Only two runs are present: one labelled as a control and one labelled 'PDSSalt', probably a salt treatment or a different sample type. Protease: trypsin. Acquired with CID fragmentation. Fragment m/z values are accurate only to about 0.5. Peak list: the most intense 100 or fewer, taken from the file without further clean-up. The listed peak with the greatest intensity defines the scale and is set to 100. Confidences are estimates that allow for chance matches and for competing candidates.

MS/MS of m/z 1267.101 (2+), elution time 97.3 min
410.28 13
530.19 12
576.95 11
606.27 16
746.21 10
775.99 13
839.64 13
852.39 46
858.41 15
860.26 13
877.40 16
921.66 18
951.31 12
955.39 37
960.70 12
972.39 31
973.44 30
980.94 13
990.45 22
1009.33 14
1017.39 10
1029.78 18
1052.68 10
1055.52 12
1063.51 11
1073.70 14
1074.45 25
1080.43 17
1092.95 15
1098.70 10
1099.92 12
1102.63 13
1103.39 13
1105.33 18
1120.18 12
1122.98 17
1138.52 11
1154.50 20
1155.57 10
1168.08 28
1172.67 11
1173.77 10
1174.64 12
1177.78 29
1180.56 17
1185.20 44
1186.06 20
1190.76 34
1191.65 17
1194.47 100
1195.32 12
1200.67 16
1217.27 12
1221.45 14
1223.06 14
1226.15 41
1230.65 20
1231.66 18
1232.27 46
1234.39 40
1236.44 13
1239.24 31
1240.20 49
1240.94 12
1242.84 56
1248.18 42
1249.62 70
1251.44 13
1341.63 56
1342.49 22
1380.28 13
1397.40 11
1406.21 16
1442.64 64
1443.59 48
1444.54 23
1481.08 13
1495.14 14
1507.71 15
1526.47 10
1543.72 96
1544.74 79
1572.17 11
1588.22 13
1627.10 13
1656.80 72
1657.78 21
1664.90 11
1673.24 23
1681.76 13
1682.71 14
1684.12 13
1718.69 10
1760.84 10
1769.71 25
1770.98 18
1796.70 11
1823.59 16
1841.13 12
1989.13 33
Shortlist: {"DSQNTFALLTTFNEVDMTNLMK": "almost certain"}
Modified residues: none | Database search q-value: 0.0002 | Precursor neutral mass: 2532.187 Da
Ion assignments:
606.27  y(5)
852.39  y(7)
877.40  b(8)
972.39  b(9)-H2O
990.45  b(9)
1063.51  a(10) or y(9)-NH3
1074.45  b(10)-NH3
1080.43  y(9)
1174.64  b(11)-H2O
1194.47  y(10)
1195.32  y(10)+i
1341.63  y(11)
1342.49  y(11)+i
1442.64  y(12)
1443.59  y(12)+i
1543.72  y(13)
1544.74  y(13)+i
1656.80  y(14)
1657.78  y(14)+i
1681.76  b(15)
1682.71  b(15)+i
1796.70  b(16)